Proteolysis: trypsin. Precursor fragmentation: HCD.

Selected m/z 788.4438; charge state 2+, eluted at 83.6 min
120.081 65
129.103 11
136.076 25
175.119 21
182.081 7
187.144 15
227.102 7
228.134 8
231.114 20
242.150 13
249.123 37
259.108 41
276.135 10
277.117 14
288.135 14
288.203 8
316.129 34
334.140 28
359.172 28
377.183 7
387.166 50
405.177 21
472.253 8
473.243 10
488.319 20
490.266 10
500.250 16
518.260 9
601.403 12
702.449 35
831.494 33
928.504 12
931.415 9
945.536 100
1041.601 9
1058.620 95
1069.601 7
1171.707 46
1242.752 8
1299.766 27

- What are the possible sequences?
  EFGALLNETISLIR (confidence 99%)

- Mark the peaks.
  imm. F (120.081); y(1) (175.119); int(LN) (228.134); int(GAL) (242.150); a(2) (249.123); b(2)-H2O (259.108); int(FGA) (276.135); b(2) (277.117); y(2) (288.203); b(3)-H2O (316.129); b(3) (334.140); a(4) (377.183); b(4)-H2O (387.166); b(4) (405.177); y(4) (488.319); a(5) (490.266); b(5)-H2O (500.250); b(5) (518.260); y(5) (601.403); y(6) (702.449); y(7) (831.494); y(8)-NH3 (928.504); y(8) (945.536); y(9)-NH3 (1041.601); y(9) (1058.620); y(10) (1171.707); y(11) (1242.752); y(12) (1299.766)

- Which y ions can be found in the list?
  y1, y2, y4, y5, y6, y7, y8, y9, y10, y11 and y12.

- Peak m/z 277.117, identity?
  m/z: 277.117 | Ion: b(2) | Description: the first 2 residues (EF), charge 1+

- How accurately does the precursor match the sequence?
  The theoretical value, m/z 788.4407, yields a relative error of +4.0 ppm.